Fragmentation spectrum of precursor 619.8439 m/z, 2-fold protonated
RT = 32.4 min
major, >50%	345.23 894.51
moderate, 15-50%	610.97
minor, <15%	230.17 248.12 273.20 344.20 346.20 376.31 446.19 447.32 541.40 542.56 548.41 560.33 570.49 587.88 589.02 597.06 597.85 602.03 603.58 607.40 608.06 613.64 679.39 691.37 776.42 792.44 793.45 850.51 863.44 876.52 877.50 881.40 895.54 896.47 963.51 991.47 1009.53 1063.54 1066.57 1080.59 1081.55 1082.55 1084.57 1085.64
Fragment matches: 376.31 [y1]; 447.32 [y2]; 548.41 [y3]; 679.39 [y4]; 793.45 [y5]; 894.51 [y6]; 345.23 [b1]; 446.19 [b2]; 691.37 [b4]; 792.44 [b5]; 863.44 [b6]; 610.97 [precursor-H2O^2+]; 895.54 [y6 isotope]
Shortlist:
1) (tmt)-N(deam)TNMTAK(tmt)	98%
Mods: a TMT 6/10/11-plex tag on the N-terminus, deamidation on N1 and a TMT 6/10/11-plex tag on K7
Molecular formula: C46[13C]8H93N11[15N]2O17S
Theoretical neutral mass: 1237.6742 Da
Precursor error: -0.8 ppm
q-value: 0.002
Organism: Homo sapiens
Precursor neutral mass: 1237.673 Da
Stretches of unproven order: none

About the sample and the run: Organism: Homo sapiens. Sample conditions: fraction: 18. The proteins underwent trypsin digestion. Mass spectrometer: Orbitrap Fusion Lumos. Fragmentation method: CID. MS2 resolution: low (0.5 m/z tolerance).